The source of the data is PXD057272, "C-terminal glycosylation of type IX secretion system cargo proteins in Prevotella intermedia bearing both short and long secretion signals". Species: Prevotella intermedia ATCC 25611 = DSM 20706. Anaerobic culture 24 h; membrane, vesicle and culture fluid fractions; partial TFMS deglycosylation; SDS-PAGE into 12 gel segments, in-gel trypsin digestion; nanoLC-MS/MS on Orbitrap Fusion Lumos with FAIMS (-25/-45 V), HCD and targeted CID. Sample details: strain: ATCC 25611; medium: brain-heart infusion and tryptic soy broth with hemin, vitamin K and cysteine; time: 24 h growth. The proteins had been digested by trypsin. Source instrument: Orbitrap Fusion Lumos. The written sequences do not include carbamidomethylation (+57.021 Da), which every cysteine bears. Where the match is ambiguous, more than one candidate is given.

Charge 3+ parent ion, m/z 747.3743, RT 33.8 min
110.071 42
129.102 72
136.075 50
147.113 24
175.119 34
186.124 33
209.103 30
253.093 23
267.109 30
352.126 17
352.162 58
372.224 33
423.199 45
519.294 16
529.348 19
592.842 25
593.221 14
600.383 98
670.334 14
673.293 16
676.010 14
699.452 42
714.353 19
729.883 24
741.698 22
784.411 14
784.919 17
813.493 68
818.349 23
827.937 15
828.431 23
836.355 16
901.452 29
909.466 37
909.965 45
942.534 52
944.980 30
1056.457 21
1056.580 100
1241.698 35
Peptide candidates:
1. VDHAYSYYGKNENVAQLLR	0.99
Elemental formula: C100H150N28O31; Monoisotopic mass: 2239.1022 Da; Bond coverage: 16 of 18; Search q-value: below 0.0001; Neutral mass: 2239.101 Da; Residues whose order the peaks leave open: Q16-L18
Ions assigned:
110.071 42 imm(H)
129.102 72 unassigned
136.075 50 imm(Y)
147.113 24 unassigned
175.119 34 y1
186.124 33 internal-GK
209.103 30 internal-HA
253.093 23 internal-DH
267.109 30 unassigned
352.126 17 unassigned
352.162 58 b3
372.224 33 unassigned
423.199 45 b4
519.294 16 unassigned
529.348 19 y4
592.842 25 y10^2
593.221 14 unassigned
600.383 98 y5
670.334 14 unassigned
673.293 16 b6
676.010 14 y17^3
699.452 42 y6
714.353 19 y18^3
729.883 24 unassigned
741.698 22 parent-NH3^3
784.411 14 y13^2
784.919 17 y13^2 13C
813.493 68 y7
818.349 23 b7-H2O
827.937 15 y14^2
828.431 23 unassigned
836.355 16 b7
901.452 29 unassigned
909.466 37 y15^2
909.965 45 y15^2 13C
942.534 52 y8
944.980 30 y16^2
1056.457 21 unassigned
1056.580 100 y9
1241.698 35 y11